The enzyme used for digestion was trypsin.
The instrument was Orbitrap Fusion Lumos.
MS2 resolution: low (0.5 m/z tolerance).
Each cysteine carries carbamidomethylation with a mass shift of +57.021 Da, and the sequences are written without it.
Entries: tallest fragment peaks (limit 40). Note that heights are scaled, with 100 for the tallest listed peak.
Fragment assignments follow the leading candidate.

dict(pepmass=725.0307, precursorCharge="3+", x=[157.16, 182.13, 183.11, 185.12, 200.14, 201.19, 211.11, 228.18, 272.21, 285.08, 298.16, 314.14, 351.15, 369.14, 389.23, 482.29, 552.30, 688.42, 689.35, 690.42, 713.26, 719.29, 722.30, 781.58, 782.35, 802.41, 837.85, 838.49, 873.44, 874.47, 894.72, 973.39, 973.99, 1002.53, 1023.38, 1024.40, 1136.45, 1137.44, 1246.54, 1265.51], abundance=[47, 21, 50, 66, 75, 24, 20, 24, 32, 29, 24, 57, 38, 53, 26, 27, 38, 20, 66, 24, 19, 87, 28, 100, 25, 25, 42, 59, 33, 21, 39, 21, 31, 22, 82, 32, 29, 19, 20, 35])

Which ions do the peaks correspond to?
mz,ion
389.23,y3
552.30,y4
689.35,y5
802.41,y6
873.44,y7
1002.53,y8
1246.54,y10
688.42,y11(2+)
781.58,y13(2+)
837.85,y14(2+)
894.72,y15(2+)
973.39,y17(2+)
1023.38,y18(2+)
228.18,b2
157.16,y1-H2O
211.11,b2-NH3
298.16,b3-NH3
369.14,b4-NH3
482.29,b5-NH3
200.14,a2
719.29,precursor-H2O(3+)
690.42,y5 iso1
874.47,y7 iso1

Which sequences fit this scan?
QVSALLGEEDEEALHYLTR [high]

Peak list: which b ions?
b2.

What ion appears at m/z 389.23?
m/z 389.23, ion y3, the last 3 residues (LTR), charge 1+.

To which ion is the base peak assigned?
Peak m/z 781.58 -> y13(2+): the last 13 residues (GEEDEEALHYLTR), charge 2+.